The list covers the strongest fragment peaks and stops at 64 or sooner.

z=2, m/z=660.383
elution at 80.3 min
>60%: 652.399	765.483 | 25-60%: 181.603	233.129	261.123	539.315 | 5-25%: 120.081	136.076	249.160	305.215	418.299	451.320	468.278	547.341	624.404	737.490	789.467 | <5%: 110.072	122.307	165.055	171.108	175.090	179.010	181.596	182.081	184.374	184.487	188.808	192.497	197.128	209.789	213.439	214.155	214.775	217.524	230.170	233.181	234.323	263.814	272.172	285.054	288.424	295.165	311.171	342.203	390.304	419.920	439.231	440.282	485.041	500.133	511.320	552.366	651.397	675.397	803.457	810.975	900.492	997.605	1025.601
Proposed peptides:
  [+304.2071]-YALLPYLY - 98%
Mods: a TMTpro tag on the N-terminus
Elemental formula: C61[13C]7H99N9[15N]2O15
Cleavages seen: 6 of 7
Specificity: one end was not made by the enzyme
Order taken from the database: P5-Y6
Ions assigned: y1 at 182.081 | y2 at 295.165 | b1 at 468.278 | b2 at 539.315 | b3 at 652.399 | b4 at 765.483 | b6 at 1025.601 | a1 at 440.282 | a2 at 511.320 | a3 at 624.404 | a4 at 737.490 | a6 at 997.605 | internal PY-CO at 233.129 | internal PY at 261.123 | imm Y at 136.076 | whole tag at 305.215

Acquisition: The sample was sourced from Mus musculus. Experimental condition: multiplex: pooled TMTpro-16plex channels of mixed experimental conditions. Cleaved with trypsin. Precursors were fragmented using HCD; instrument: Orbitrap Eclipse.